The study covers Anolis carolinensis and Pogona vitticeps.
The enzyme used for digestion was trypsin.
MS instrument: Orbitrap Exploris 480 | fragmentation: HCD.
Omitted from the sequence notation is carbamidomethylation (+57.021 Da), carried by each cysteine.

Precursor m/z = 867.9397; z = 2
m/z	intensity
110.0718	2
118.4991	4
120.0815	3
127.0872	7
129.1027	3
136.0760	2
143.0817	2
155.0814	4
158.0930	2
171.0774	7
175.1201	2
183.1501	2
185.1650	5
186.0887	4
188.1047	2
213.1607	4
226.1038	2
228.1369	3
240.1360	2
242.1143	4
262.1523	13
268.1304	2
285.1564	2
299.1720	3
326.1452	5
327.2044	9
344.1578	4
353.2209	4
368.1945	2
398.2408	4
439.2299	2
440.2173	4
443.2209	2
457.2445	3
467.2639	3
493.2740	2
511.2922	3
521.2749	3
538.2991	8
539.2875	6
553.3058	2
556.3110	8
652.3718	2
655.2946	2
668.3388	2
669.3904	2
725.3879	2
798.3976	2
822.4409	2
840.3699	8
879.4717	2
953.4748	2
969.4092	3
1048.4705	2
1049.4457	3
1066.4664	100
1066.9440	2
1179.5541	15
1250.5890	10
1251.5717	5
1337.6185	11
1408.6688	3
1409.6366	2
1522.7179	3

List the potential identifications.
VLNASAIPEGQFMDSR
Confidence: good, 90%

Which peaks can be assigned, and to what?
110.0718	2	?
118.4991	4	?
120.0815	3	imm(F)
127.0872	7	?
129.1027	3	?
136.0760	2	?
143.0817	2	?
155.0814	4	?
158.0930	2	y1-NH3
171.0774	7	?
175.1201	2	y1
183.1501	2	?
185.1650	5	a2
186.0887	4	internal-NA
188.1047	2	?
213.1607	4	b2
226.1038	2	?
228.1369	3	internal-LN
240.1360	2	?
242.1143	4	?
262.1523	13	y2
268.1304	2	?
285.1564	2	?
299.1720	3	internal-LNA
326.1452	5	?
327.2044	9	b3
344.1578	4	internal-NASA
353.2209	4	?
368.1945	2	?
398.2408	4	b4
439.2299	2	?
440.2173	4	?
443.2209	2	?
457.2445	3	?
467.2639	3	b5-H2O
493.2740	2	?
511.2922	3	?
521.2749	3	?
538.2991	8	b6-H2O
539.2875	6	b6-NH3
553.3058	2	?
556.3110	8	b6
652.3718	2	b7-NH3
655.2946	2	y5
668.3388	2	?
669.3904	2	b7
725.3879	2	?
798.3976	2	?
822.4409	2	?
840.3699	8	y7
879.4717	2	?
953.4748	2	?
969.4092	3	y8
1048.4705	2	y9-H2O
1049.4457	3	y9-NH3
1066.4664	100	y9
1066.9440	2	?
1179.5541	15	y10
1250.5890	10	y11
1251.5717	5	?
1337.6185	11	y12
1408.6688	3	y13
1409.6366	2	?
1522.7179	3	y14

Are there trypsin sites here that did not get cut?
Missed sites: 0.

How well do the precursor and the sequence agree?
The m/z should be 867.9276 in theory, so the error is +13.9 ppm.